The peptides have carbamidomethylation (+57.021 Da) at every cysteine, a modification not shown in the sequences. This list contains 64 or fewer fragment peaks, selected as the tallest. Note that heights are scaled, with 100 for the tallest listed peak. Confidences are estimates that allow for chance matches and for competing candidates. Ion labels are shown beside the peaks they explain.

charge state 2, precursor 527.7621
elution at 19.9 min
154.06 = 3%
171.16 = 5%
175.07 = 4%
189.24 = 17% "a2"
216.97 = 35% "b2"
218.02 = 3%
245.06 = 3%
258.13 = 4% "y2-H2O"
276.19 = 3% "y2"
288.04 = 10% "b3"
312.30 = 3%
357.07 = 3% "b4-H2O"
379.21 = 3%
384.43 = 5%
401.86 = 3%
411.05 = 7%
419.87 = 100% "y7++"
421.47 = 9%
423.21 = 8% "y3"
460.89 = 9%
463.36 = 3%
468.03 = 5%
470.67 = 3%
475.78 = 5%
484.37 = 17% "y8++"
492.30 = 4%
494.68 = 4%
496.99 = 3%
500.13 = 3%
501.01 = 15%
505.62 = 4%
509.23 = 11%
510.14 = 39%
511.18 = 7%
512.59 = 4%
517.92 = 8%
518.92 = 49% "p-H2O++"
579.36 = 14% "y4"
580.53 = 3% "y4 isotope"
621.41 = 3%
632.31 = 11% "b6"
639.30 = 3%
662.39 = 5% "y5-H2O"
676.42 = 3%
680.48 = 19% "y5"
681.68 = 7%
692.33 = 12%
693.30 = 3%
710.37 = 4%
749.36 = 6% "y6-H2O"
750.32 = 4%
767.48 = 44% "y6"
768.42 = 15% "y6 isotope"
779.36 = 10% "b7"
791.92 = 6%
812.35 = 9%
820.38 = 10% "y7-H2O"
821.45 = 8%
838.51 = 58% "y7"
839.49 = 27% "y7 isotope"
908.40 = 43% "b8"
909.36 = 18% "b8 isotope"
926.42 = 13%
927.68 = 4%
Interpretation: SEASTRFEK
Posterior probability: 99%
Chemical formula: C44H71N13O17; Theoretical neutral mass: 1053.5091 Da; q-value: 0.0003; Order not shown by the fragments: none

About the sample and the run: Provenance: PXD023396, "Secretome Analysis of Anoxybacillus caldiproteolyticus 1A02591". Taxonomy: Thermaerobacillus caldiproteolyticus. Protease for the digest: trypsin. Acquisition: CID on LTQ Orbitrap Elite. Expect fragment mass errors of up to 0.5 m/z.